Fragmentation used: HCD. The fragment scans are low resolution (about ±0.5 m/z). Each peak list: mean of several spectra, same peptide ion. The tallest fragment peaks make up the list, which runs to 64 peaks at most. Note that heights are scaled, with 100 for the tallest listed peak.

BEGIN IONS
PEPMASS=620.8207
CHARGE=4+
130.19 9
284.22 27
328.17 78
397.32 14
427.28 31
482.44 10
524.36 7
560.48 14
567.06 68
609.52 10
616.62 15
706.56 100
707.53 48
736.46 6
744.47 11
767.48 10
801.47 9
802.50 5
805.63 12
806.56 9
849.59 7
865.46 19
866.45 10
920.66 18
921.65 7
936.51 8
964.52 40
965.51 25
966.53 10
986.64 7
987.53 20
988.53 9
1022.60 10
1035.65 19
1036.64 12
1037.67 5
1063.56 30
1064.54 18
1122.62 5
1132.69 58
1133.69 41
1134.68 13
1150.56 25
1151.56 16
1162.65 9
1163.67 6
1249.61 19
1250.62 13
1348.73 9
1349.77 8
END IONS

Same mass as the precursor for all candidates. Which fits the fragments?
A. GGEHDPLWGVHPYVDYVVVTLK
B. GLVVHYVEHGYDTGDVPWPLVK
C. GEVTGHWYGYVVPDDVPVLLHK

Answer C: GEVTGHWYGYVVPDDVPVLLHK.

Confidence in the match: very strong, 99%
What each peak is:
130.19	y1-NH3
284.22	y2
397.32	y3
567.06	y10^2
609.52	y5
706.56	y6
707.53	y6 iso1
767.48	b7
805.63	y7
920.66	y8
921.65	y8 iso1
936.51	b17^2
987.53	b9
988.53	b9 iso1
1035.65	y9
1036.64	y9 iso1
1122.62	a10
1132.69	y10
1133.69	y10 iso1
1150.56	b10
1151.56	b10 iso1
1249.61	b11
1250.62	b11 iso1
1348.73	b12
1349.77	b12 iso1